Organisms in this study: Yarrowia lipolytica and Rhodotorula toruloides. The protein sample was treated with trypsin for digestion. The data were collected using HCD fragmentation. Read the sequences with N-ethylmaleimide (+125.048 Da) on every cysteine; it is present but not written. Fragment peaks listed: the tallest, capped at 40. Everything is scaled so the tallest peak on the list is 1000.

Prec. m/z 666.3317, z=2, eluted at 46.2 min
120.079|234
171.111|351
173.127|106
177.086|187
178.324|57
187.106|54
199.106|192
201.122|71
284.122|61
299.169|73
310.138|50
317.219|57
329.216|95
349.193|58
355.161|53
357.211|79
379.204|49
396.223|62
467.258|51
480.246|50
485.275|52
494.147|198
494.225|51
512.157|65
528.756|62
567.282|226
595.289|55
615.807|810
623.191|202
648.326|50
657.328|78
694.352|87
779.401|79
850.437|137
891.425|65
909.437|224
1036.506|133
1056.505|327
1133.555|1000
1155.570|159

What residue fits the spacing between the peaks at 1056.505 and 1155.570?
For a gap of 99.065, the match is valine (V), with residue mass 99.068.

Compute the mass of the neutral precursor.
The neutral mass is 1330.649 Da, from (m/z − 1.00728) × 2.

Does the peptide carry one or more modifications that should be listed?
No modifications to list.

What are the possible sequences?
1. TVQEHVSQFVSA (almost certain, 99%)

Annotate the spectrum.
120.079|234 [immonium F]
171.111|351 [?]
173.127|106 [a2]
177.086|187 [y2]
178.324|57 [?]
187.106|54 [int(VS)]
199.106|192 [?]
201.122|71 [b2]
284.122|61 [?]
299.169|73 [?]
310.138|50 [?]
317.219|57 [?]
329.216|95 [?]
349.193|58 [?]
355.161|53 [?]
357.211|79 [?]
379.204|49 [?]
396.223|62 [?]
467.258|51 [?]
480.246|50 [?]
485.275|52 [?]
494.147|198 [?]
494.225|51 [?]
512.157|65 [?]
528.756|62 [b9^2+]
567.282|226 [?]
595.289|55 [?]
615.807|810 [y11^2+]
623.191|202 [?]
648.326|50 [?]
657.328|78 [precursor-H2O^2+]
694.352|87 [b6]
779.401|79 [?]
850.437|137 [?]
891.425|65 [b8-H2O]
909.437|224 [b8]
1036.506|133 [?]
1056.505|327 [b9]
1133.555|1000 [?]
1155.570|159 [b10]

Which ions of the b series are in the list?
b2, b6, b8, b9 and b10.